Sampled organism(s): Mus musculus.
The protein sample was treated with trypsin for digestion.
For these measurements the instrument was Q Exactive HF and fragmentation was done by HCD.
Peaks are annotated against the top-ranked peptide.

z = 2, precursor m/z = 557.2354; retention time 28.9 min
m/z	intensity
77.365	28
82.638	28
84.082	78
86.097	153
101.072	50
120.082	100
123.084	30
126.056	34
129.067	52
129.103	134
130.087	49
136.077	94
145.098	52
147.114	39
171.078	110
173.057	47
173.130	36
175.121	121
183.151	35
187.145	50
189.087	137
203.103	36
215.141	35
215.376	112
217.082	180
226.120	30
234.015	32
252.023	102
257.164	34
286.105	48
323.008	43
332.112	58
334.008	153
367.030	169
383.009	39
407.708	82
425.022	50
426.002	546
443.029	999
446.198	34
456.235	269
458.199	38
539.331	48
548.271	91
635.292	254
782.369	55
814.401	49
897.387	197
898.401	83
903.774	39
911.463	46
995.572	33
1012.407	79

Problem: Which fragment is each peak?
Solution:
175.121 → y1 +R
548.271 → y4 +C(cam)NV
635.292 → y5 +S
782.369 → y6 +F
897.387 → y7 +S(fo)
1012.407 → y8 +D
217.082 → b2 +TD
332.112 → b3 +S(fo)
257.164 → y2-NH3
189.087 → a2
120.082 → immonium F

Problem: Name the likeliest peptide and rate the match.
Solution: TDS(fo)FSC(cam)NVR
Match confidence: 90%
Competing matches: none in contention

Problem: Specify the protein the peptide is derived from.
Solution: Immunoglobulin heavy constant gamma 2B (Ighg2b, P01867), residues 308 to 316 (other genes whose proteins hold it: 3).

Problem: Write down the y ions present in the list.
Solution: y1, y4, y5, y6, y7 and y8.

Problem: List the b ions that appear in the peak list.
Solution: b2 and b3.

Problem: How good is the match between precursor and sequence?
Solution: The mass error is +0.5 ppm, as the calculated m/z is 557.2351.